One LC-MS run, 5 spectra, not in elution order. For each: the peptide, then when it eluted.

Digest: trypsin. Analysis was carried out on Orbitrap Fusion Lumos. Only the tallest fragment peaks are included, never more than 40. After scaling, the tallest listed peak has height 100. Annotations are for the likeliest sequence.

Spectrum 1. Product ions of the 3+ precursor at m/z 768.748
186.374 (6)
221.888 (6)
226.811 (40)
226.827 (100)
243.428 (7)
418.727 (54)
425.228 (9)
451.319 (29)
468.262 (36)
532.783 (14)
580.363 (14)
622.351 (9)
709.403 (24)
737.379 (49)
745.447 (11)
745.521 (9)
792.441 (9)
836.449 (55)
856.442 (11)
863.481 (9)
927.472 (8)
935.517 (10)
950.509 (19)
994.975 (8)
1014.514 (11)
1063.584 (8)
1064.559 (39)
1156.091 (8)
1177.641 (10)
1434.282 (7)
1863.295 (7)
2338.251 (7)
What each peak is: 451.32 y1 | 580.36 y2 | 709.40 y3 | 856.44 y4 | 927.47 y5 | 1014.51 y6 | 622.35 b3 | 737.38 b4 | 836.45 b5 | 935.52 b6 | 1064.56 b7 | 1177.64 b8 | 792.44 y4-CH4SO | 863.48 y5-CH4SO | 950.51 y6-CH4SO
Sequences that fit:
  (tmtpro)-SVMDVVELISAM(ox)EEK(tmtpro) | 99%
Eluted at 91.3 min

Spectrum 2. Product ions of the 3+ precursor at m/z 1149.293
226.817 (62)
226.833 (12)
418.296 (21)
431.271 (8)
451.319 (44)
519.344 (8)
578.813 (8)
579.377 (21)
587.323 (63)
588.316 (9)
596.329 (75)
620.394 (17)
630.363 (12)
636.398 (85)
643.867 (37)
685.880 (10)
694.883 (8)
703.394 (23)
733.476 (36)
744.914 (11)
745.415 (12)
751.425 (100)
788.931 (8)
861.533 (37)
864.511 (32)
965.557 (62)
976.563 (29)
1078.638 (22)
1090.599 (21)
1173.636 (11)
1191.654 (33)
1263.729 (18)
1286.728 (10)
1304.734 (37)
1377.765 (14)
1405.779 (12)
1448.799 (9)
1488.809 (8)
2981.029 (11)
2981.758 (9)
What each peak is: 451.32 y1 | 579.38 y2 | 636.40 y3 | 751.43 y4 | 864.51 y5 | 965.56 y6 | 1078.64 y7 | 1263.73 y9 | 1377.77 y10 | 1448.80 y11 | 418.30 b1 | 519.34 b2 | 620.39 b3 | 733.48 b4 | 861.53 b5 | 976.56 b6 | 1090.60 b7 | 1191.65 b8 | 1304.73 b9 | 1405.78 b10 | 1173.64 b8-H2O | 1286.73 b9-H2O | 1488.81 b11-H2O
Sequences that fit:
  (tmtpro)-LTTLQDNTITTSLQYANGQITLN(deam)GQK(tmtpro) | 99%
Eluted at 84.4 min

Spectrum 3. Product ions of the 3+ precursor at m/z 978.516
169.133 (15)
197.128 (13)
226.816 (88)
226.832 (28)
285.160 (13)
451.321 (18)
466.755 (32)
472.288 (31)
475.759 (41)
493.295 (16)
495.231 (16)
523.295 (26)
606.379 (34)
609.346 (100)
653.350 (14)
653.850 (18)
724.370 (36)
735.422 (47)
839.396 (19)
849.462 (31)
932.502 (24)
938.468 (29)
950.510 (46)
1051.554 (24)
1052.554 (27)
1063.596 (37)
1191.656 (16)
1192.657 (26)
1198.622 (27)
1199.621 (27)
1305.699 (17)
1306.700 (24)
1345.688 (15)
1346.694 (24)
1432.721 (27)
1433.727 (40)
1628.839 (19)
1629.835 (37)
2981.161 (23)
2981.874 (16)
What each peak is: 472.29 y4 | 609.35 y5 | 724.37 y6 | 839.40 y7 | 938.47 y8 | 1051.55 y9 | 1198.62 y10 | 1345.69 y11 | 1432.72 y12 | 1628.84 y14 | 493.30 b2 | 606.38 b3 | 735.42 b4 | 849.46 b5 | 950.51 b6 | 1063.60 b7 | 1191.66 b8 | 1305.70 b9 | 932.50 b6-H2O | 169.13 internal-PV-CO | 197.13 internal-PV | 1052.55 y9 iso1 | 1199.62 y10 iso1 | 1306.70 b9 iso1 | 1433.73 y12 iso1 | 1629.84 y14 iso1
Sequences that fit:
  (tmtpro)-STLENTLQNPVSFFIVDDHPVTR | 99%
Eluted at 87.7 min

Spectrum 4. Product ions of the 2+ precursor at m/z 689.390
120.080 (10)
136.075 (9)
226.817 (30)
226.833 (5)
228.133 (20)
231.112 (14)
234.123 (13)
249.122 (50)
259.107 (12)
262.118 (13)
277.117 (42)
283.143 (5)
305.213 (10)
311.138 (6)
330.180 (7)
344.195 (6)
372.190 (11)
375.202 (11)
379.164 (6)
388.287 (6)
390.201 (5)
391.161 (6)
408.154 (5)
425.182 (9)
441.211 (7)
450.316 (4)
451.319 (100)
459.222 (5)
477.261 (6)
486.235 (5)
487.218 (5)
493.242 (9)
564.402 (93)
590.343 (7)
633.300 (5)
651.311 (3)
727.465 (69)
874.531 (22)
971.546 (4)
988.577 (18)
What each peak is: 451.32 y1 | 564.40 y2 | 727.47 y3 | 874.53 y4 | 988.58 y5 | 277.12 b2 | 390.20 b3 | 651.31 b5 | 971.55 y5-NH3 | 259.11 b2-H2O | 372.19 b3-H2O | 486.24 b4-H2O | 487.22 b4-NH3 | 633.30 b5-H2O | 249.12 a2 | 228.13 internal-IN | 234.12 internal-NF-CO | 262.12 internal-NF | 283.14 internal-FY-CO | 311.14 internal-FY | 375.20 internal-FIN | 425.18 internal-NFY | 120.08 imm F | 136.08 imm Y | 305.21 intact tag
Sequences that fit:
  EFINFYLK(tmtpro) | 99%
Eluted at 82.1 min

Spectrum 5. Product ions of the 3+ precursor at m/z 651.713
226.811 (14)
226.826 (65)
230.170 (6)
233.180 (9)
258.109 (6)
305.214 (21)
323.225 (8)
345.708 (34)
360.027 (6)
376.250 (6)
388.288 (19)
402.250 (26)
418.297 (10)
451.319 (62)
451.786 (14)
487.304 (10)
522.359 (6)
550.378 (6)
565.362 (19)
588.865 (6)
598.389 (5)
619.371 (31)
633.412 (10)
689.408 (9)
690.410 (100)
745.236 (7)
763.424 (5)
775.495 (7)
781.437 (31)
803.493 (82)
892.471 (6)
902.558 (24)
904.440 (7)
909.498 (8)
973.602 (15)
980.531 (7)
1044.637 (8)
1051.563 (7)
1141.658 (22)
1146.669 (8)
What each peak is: 451.32 y1 | 565.36 y2 | 781.44 y4 | 909.50 y5 | 980.53 y6 | 1051.56 y7 | 418.30 b1 | 619.37 b3 | 690.41 b4 | 803.49 b5 | 902.56 b6 | 973.60 b7 | 1044.64 b8 | 763.42 y4-H2O | 892.47 y5-NH3 | 775.50 a5 | 258.11 internal-QQ(deam) | 305.21 intact tag
Sequences that fit:
  (tmtpro)-LSNALVAAQQ(deam)SNK(tmtpro) | 95%
Eluted at 65.0 min